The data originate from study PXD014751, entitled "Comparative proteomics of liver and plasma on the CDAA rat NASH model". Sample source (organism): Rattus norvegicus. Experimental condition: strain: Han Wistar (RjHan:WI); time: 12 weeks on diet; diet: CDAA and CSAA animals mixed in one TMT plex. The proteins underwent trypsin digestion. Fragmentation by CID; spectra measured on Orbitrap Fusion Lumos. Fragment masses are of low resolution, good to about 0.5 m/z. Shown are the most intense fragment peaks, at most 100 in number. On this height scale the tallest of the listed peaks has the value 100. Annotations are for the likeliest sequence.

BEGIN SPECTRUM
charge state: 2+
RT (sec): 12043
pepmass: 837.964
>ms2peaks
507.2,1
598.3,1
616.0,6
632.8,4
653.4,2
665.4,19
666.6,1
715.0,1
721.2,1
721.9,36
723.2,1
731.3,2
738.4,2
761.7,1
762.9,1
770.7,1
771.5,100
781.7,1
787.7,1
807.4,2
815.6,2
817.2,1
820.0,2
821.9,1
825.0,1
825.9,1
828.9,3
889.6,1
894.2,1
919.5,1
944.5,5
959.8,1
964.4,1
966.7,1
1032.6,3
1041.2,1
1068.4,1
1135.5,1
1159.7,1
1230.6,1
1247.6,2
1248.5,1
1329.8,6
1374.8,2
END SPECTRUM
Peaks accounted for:
y7	731.3
b8	944.5
b12	1329.8
b12++	665.4
p-H2O++	828.9
Assignment: [+229.1629]-APAAIGAYSQAVLVD (90%)
Mods: a TMT 6/10/11-plex tag on the N-terminus | Molecular formula: C73[13C]4H124N17[15N]O23 | Calculated mass: 1673.9191 Da | Matched intensity: 15% | Bonds covered: 2 of 14